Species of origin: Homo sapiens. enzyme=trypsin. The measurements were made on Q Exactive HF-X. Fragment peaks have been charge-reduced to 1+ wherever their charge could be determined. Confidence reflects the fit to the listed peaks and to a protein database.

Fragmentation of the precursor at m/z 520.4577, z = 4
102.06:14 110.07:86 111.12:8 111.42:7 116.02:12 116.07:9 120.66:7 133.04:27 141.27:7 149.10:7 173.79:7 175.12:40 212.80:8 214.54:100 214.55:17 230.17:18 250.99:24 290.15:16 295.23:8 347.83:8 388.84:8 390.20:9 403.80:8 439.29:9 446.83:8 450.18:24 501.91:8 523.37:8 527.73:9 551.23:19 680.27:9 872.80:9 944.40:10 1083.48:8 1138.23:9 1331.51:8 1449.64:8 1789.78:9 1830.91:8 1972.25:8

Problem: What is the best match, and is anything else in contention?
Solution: [TMT6plex]-C[Carbamidomethyl]EC[Carbamidomethyl]QHHTC[Carbamidomethyl]GETC[Carbamidomethyl]DR, probability 99%

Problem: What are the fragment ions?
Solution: 175.12 (y1), 290.15 (y2), 450.18 (y3), 551.23 (y4), 680.27 (y5), 390.20 (b1), 944.40 (b5), 102.06 (imm. E), 110.07 (imm. H), 133.04 (imm. C(cam)), 230.17 (tag ion)

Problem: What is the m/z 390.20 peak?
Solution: At m/z 390.20: b1, corresponding to the first residue (C), charge 1+.